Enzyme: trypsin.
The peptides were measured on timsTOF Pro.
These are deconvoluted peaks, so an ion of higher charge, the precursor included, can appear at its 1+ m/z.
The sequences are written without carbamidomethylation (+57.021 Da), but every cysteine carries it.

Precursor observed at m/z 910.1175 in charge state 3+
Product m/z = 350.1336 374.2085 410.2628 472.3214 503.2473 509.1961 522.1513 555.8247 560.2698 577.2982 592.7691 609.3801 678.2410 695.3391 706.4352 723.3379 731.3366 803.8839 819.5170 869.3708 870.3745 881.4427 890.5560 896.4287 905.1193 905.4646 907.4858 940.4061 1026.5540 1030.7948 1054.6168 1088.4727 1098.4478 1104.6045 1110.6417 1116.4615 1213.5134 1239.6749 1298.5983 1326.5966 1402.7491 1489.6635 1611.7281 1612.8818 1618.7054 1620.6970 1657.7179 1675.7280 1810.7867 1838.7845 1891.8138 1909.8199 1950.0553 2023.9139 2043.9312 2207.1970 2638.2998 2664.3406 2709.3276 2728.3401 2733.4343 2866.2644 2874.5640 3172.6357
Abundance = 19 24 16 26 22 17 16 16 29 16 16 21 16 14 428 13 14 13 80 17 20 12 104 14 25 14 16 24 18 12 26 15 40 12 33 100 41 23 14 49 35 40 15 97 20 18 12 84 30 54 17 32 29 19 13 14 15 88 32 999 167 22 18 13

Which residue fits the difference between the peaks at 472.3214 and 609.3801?
Gap of 137.0587 observed, consistent with residue mass 137.0589 for histidine (H).

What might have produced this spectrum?
1. M(ox)DSGDGVTHTVPIYEGYALPHAILR (very strong)

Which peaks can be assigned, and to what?
parent at 2728.3401; y6 at 706.4352; y8 at 890.5560; b11 at 1116.4615; y14 at 1612.8818; b16 at 1675.7280; y7 at 819.5170; b17 at 1838.7845; b13 at 1326.5966; b12 at 1213.5134; b14 at 1489.6635; b11-H2O at 1098.4478; y12 at 1402.7491; y10 at 1110.6417; b18 at 1909.8199; a17 at 1810.7867; int PIYEG at 560.2698; y17 at 1950.0553; y4 at 472.3214; int PIY at 374.2085; y11 at 1239.6749; int PIYE at 503.2473; y5 at 609.3801; b15 at 1618.7054; int YEG at 350.1336; b10++ at 509.1961; b18-H2O at 1891.8138; b7 at 678.2410; y7++ at 410.2628; y10++ at 555.8247; b5 at 522.1513; b16-CH4SO at 1611.7281; a11 at 1088.4727; y20 at 2207.1970; a13 at 1298.5983; int PIYEGY at 723.3379; b16-H2O at 1657.7179

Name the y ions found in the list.
y4, y5, y6, y7, y8, y10, y11, y12, y14, y17 and y20.

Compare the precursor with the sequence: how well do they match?
-0.7 ppm, based on a calculated m/z of 910.1182.